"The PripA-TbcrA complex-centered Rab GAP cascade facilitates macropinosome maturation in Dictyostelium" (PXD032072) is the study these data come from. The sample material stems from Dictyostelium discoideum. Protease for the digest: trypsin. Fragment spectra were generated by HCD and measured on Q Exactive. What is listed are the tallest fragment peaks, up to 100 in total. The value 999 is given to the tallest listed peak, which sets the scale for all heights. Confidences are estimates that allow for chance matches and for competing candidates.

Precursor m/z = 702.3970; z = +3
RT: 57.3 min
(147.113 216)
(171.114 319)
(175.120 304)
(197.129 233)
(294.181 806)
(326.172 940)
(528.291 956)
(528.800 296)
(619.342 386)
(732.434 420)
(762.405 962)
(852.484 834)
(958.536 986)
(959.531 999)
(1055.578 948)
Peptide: GLVKPVEEPTPPELPLDFK
P(correct): 90%
Modified residues: none
Chemical formula: C99H157N21O29
Calculated monoisotopic mass: 2104.1456 Da
Mass error: +11.2 ppm
Bonds covered: 8 of 18
Protein: Probable ATP-citrate synthase (acly, Q54YA0)
Species: Dictyostelium discoideum
Residues whose order the peaks leave open: G1-L2, V3-E8, P9-T10, P12-E13, P15-D17
Identified fragments:
959.531,y17-NH3++
958.536,y8
528.291,y9++
1055.578,y9
326.172,internal-PVE
852.484,b8
294.181,y2
732.434,y6
619.342,y5
171.114,b2
197.129,internal-PV
147.113,y1